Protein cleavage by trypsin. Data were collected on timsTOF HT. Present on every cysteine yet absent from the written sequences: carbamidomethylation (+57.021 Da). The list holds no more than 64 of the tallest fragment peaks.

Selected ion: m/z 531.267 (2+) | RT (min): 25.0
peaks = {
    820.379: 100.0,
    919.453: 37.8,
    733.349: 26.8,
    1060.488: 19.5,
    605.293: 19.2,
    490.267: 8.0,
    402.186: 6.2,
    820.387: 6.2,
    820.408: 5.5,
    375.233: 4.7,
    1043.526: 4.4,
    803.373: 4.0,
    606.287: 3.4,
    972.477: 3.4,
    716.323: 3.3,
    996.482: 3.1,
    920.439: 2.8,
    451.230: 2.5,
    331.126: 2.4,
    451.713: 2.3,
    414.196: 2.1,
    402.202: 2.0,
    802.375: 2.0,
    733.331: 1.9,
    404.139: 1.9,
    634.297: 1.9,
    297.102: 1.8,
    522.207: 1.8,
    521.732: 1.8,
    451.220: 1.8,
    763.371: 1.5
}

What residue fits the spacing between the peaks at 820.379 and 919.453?
The residue mass of valine (V) is 99.068, which matches the gap of 99.074.

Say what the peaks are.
{"375.233": "y3 +TVR", "490.267": "y4 +D", "605.293": "y5 +D", "733.349": "y6 +Q", "820.379": "y7 +S", "919.453": "y8 +V", "716.323": "y6-NH3", "802.375": "y7-H2O", "402.186": "y7-NH3++", "451.220": "y8-H2O++", "451.713": "y8-NH3++", "972.477": "y9-H2O", "331.126": "int. SQD"}

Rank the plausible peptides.
AAVSQDDTVR (99%)

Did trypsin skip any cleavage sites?
None present.

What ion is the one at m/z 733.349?
Ion y6 is the peak at m/z 733.349: the last 6 residues (QDDTVR), charge 1+.

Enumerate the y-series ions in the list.
y3, y4, y5, y6, y7 and y8.